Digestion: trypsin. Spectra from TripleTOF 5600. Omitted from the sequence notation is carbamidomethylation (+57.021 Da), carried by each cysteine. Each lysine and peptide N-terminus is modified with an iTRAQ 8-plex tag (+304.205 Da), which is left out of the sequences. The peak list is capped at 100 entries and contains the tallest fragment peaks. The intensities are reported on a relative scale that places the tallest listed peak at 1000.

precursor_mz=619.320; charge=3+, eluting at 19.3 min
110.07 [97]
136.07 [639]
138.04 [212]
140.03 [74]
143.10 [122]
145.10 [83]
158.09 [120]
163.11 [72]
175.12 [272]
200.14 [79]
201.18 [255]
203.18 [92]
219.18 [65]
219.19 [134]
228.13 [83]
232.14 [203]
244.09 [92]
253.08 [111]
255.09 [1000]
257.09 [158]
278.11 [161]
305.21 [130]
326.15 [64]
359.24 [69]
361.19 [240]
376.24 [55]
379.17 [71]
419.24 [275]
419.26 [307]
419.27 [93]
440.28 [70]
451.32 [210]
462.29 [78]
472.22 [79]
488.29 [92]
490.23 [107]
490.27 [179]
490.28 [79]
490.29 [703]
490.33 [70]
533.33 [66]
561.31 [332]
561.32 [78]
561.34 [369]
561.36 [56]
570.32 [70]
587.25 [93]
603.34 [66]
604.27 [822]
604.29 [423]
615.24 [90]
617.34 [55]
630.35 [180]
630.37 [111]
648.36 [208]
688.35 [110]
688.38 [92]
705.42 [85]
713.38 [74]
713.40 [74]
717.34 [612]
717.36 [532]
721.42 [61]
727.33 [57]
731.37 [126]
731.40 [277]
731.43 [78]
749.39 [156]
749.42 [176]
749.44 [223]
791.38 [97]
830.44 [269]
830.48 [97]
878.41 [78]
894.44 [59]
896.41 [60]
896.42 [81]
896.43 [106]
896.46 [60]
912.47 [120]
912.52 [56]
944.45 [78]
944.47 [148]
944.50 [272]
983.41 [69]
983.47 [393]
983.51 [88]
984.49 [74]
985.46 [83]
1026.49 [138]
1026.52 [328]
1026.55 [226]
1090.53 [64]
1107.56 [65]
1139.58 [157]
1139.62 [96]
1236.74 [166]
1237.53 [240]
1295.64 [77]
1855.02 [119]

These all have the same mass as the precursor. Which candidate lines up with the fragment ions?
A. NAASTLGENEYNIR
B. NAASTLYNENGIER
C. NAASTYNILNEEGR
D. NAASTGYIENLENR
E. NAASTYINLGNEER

C, sequence NAASTYNILNEEGR. Ion types: b and y; matched: 8 for A, 10 for B, 18 for C, 8 for D and 13 for E.

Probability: 99%
Interpreted peaks: y1 = 175.12; y2 = 232.14; y3 = 361.19; y4 = 490.23; y5 = 604.27; y6 = 717.34; y7 = 830.44; y8 = 944.47; y9 = 1107.56; y11 = 1295.64; b1 = 419.26; b2 = 490.29; b3 = 561.32; b4 = 648.36; b5 = 749.42; b6 = 912.47; b7 = 1026.52; b8 = 1139.58; y1-NH3 = 158.09; y4-H2O = 472.22; y5-NH3 = 587.25; y9-NH3 = 1090.53; b4-H2O = 630.35; b5-H2O = 731.40; a2 = 462.29; a3 = 533.33; Y immonium = 136.07; cleaved tag = 305.21